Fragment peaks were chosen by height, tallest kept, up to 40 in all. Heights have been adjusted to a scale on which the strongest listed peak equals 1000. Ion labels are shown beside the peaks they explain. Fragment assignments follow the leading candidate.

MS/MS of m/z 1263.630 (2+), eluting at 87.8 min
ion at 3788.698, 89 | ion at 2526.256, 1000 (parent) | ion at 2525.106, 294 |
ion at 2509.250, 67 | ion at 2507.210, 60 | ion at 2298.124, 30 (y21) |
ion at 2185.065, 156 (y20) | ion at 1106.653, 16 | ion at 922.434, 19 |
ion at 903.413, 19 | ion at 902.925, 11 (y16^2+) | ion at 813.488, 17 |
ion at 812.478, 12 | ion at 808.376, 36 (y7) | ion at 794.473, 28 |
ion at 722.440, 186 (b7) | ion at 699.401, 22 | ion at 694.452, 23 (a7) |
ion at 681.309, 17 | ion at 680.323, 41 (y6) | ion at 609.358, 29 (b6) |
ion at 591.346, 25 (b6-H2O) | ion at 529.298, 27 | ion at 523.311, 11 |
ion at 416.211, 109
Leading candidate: IDIPGLIPGTQYTYSVQPM(ox)FGGR
Probability: 90%
Could also be: none
Monoisotopic mass: 2525.2624 Da
Bonds covered: 6 of 22
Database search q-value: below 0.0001
Protein: Fibronectin (fn1b, A0A8C9ZX75)
Measured neutral mass: 2525.245 Da
Residues the ladder does not order: I1-D2, P4-L6, P8-V16, P18-R23

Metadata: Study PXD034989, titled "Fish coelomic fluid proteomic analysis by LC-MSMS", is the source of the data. Digestion: trypsin. The data come from timsTOF Pro.